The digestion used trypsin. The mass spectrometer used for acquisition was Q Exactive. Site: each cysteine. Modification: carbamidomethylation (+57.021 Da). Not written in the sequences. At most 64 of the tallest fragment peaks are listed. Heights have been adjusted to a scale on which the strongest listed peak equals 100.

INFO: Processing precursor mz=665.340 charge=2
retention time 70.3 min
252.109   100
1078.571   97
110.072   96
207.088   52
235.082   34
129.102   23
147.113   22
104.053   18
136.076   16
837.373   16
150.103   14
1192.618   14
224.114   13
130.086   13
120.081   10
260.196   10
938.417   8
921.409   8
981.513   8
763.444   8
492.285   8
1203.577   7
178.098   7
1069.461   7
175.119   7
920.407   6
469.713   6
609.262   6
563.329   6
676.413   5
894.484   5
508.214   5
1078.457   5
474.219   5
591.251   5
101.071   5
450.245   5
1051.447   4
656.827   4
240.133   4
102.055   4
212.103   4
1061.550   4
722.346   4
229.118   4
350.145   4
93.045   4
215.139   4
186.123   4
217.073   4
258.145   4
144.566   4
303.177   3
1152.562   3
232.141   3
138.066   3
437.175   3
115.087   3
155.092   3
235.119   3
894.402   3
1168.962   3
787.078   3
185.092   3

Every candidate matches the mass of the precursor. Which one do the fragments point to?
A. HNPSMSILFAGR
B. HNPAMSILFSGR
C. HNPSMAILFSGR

Candidate A, HNPSMSILFAGR. Matched b and y ion counts: 12 for A, 6 for B and 8 for C.

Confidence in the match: 0.99
What each peak is: 104.053 M immonium; 110.072 H immonium; 120.081 F immonium; 175.119 y1+; 185.092 internal-PS; 212.103 internal-NP; 224.114 a2+; 232.141 y2+; 235.082 b2-NH3+; 252.109 b2+; 303.177 y3+; 450.245 y4+; 563.329 y5+; 656.827 precursor-NH3++; 676.413 y6+; 763.444 y7+; 894.484 y8+; 981.513 y9+; 1061.550 y10-NH3+; 1078.571 y10+; 1192.618 y11+